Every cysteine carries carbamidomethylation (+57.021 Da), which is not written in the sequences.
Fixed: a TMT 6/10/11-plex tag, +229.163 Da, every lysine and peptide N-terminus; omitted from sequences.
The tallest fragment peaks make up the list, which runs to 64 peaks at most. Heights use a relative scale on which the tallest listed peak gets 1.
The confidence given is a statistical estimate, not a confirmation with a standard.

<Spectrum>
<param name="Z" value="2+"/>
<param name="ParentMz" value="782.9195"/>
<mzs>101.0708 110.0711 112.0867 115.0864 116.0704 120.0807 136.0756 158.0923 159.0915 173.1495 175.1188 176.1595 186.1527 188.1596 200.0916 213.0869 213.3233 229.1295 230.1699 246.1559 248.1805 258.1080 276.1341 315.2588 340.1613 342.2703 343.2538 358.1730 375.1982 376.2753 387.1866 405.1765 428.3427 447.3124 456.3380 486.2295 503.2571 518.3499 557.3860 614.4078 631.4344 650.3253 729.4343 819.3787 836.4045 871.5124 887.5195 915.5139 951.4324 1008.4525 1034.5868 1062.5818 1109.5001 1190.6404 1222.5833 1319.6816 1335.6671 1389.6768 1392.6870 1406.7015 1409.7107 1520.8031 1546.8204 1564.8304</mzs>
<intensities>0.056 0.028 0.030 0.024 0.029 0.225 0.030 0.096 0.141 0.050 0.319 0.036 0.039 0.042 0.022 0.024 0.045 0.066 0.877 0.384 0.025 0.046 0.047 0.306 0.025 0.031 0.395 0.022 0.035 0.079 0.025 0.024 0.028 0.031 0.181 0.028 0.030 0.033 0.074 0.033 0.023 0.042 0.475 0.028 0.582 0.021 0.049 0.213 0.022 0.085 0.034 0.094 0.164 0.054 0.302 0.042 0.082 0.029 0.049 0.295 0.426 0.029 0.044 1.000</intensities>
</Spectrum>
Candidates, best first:
1) ILTGDWFQEAR [high]
Modified residues: only the fixed ones
Molecular formula: C69[13C]4H110N17[15N]O20
Monoisotopic mass: 1563.8248 Da
Precursor mass error: -0.2 ppm
Matched intensity: 81%
Bond coverage: 10 of 10
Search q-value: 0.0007
Protein match: Synaptotagmin-like protein 1 (SYTL1, Q8IYJ3)
Protein's organism: Homo sapiens
Measured neutral mass: 1563.824 Da
Marked peaks:
  175.12 y1
  246.16 y2
  375.20 y3
  503.26 y4
  650.33 y5
  836.40 y6
  951.43 y7
  1008.45 y8
  1109.50 y9
  1222.58 y10
  343.25 b1
  456.34 b2
  557.39 b3
  614.41 b4
  729.43 b5
  915.51 b6
  1062.58 b7
  1190.64 b8
  1319.68 b9
  158.09 y1-NH3
  229.13 y2-NH3
  358.17 y3-NH3
  486.23 y4-NH3
  819.38 y6-NH3
  315.26 a1
  428.34 a2
  887.52 a6
  1034.59 a7
  1564.83 p
  258.11 internal-QE
  276.13 internal-FQ
  387.19 internal-LTGD
  405.18 internal-FQE
  101.07 immonium Q
  112.09 immonium R-NH3
  120.08 immonium F
  159.09 immonium W
  230.17 cleaved tag

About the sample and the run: Biological source: Homo sapiens. Pilot study mapping proteome and phosphoproteome changes in Barrett's esophagus lesions versus paired adjacent normal squamous tissue and biopsies from non-Barrett's patients. Two cohorts of ten biopsies each (discovery, deeply fractionated; validation, shallow) were TMT-multiplexed, with phosphopeptide enrichment. The sample: material: esophageal biopsy; multiplexed: Barrett's esophagus, paired adjacent normal and non-Barrett's control biopsies. The proteins were cleaved with trypsin. Which instrument? Q Exactive HF-X. Multiply charged fragments may be listed at their singly charged m/z, since the data were charge-deconvoluted.